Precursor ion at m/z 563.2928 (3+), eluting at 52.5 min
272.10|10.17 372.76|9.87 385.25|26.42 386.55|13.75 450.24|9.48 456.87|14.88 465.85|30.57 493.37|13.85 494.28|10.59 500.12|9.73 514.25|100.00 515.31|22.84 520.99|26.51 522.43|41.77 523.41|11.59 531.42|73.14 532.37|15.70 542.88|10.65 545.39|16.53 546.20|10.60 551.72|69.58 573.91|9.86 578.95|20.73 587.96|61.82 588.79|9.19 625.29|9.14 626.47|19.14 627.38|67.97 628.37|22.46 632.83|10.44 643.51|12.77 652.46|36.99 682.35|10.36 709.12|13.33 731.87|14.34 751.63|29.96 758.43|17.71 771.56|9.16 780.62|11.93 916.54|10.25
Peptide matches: {"KIDHMFGTMIEIPR": "almost certain, 99%"}
Modifications: none; Elemental formula: C75H122N20O20S2; Calculated mass: 1686.8586 Da; Precursor mass error: -1.2 ppm; Bonds covered: 8 of 13; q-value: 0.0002
Fragment ions: y4 = 514.25, b9^2+ = 531.42, y5 = 627.38, b10^2+ = 587.96, b9-18^2+ = 522.43, b11^2+ = 652.46, b8^2+ = 465.85, y3 = 385.25, y4 M+1 = 515.31, y5 M+1 = 628.37, b10-18^2+ = 578.95, y6 = 758.43, b8-18^2+ = 456.87, b12^2+ = 709.12, b11-18^2+ = 643.51, y13^2+ = 780.62, y8 = 916.54, y2 = 272.10, b5 = 625.29

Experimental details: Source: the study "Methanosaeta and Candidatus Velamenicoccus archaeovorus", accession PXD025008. Sample conditions: run type: fraction series; organism: Methanosaeta and Candidatus Velamenicoccus archaeovorus (enrichment culture); material: cells; medium: methanogenic medium with limonene as carbon source; extract: 10 000 S pellet (10kS cells); fraction: gel slice 04. Protein cleavage by trypsin. Instrument: LTQ Orbitrap Velos (fragmentation by CID). Fragment masses are of low resolution, good to about 0.5 m/z.